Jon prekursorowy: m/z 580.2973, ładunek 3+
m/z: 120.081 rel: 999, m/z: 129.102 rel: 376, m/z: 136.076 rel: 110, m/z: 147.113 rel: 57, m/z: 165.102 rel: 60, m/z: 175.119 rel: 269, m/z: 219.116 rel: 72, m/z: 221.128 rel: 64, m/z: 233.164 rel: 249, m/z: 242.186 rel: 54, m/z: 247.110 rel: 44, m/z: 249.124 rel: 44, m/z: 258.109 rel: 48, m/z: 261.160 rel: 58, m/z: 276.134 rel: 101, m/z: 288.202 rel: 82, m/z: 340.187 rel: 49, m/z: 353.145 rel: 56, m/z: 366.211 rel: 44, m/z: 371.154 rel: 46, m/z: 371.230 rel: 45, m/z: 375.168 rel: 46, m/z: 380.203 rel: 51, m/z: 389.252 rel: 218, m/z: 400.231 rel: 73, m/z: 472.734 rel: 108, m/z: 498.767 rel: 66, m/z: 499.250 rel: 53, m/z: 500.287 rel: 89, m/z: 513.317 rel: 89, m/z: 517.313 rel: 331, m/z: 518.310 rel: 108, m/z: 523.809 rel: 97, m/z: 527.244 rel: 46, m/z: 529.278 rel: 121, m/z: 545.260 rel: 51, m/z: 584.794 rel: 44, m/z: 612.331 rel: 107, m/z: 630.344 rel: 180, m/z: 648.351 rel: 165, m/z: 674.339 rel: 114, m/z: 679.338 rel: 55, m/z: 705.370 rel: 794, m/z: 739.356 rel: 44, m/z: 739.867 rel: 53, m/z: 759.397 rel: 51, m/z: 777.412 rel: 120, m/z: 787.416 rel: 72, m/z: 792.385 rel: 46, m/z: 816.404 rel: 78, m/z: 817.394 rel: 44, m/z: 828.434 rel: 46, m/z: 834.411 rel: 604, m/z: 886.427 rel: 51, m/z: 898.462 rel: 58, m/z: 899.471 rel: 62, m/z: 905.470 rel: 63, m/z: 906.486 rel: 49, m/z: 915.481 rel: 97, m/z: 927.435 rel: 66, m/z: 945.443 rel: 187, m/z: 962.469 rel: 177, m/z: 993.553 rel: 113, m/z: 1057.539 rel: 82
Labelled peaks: {"120.081": "imm. F", "175.119": "y1", "221.128": "int TF-CO", "242.186": "b2", "249.124": "int TF", "258.109": "int QE", "276.134": "int FQ", "288.202": "y2", "371.230": "b3", "380.203": "b7-H2O²⁺", "389.252": "y3", "472.734": "y8-H2O²⁺", "500.287": "y4-NH3", "517.313": "y4", "612.331": "b6-H2O", "630.344": "b6", "648.351": "y5", "705.370": "y6", "759.397": "b7-H2O", "777.412": "b7", "816.404": "y7-H2O", "834.411": "y7", "905.470": "b8", "945.443": "y8-NH3", "962.469": "y8"}
Peptide: IKESATFQEGMQTLR (0.98)
Mods: none | Molecular formula: C74H123N21O25S | Error: -1.1 ppm | Share of listed intensity explained: 62% | Backbone bonds with an ion: 11 of 14

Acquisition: The biological material was derived from Maribacter sp. MAR_2009_72. Sample details: strain: MAR_2009_72 (DSM 29384); material: cells; medium: HaHa_100V with 0.3 g/L casamino acids; treatment: galactose; dose: 2 g/L; time: harvest at OD600 0.25. Proteins were cut into peptides with trypsin. Note that the data were acquired on Q Exactive HF with HCD fragmentation.